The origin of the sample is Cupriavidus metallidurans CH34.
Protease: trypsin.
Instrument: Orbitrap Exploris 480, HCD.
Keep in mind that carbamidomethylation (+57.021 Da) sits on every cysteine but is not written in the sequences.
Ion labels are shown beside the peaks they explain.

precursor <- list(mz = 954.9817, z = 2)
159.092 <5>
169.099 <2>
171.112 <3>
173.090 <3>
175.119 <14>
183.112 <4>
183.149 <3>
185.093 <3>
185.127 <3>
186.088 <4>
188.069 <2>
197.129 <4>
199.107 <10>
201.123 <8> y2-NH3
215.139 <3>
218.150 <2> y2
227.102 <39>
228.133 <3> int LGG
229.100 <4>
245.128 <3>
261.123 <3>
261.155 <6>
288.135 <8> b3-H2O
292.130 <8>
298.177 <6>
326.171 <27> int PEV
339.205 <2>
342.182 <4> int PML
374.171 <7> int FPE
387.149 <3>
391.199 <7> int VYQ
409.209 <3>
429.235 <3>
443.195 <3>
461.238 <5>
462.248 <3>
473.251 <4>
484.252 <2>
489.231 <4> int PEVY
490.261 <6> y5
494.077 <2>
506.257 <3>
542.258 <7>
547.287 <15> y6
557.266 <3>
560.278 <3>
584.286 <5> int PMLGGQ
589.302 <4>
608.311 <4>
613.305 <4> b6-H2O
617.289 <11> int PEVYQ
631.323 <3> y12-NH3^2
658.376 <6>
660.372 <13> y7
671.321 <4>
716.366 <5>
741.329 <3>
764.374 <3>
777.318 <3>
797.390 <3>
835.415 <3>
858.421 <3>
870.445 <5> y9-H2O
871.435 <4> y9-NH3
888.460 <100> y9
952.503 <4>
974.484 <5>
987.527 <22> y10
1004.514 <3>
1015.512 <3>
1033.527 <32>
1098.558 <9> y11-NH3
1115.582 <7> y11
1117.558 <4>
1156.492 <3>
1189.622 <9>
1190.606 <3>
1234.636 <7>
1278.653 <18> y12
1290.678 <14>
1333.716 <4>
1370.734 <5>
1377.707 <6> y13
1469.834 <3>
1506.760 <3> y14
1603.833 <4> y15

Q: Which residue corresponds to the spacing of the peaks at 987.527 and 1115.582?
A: A difference of 128.055 is observed; it matches glutamine (Q), residue mass 128.059.

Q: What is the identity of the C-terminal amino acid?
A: K, that is, lysine.

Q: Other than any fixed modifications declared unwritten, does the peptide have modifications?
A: No modification to report.

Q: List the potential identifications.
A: ASFPEVYQVPMLGGQSAK (prob. 99%)

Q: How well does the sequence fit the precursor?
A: The theoretical m/z is 954.9798, which gives an error of +1.9 ppm.

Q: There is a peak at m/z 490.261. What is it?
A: Peak m/z 490.261 -> y5: the last 5 residues (GQSAK), charge 1+.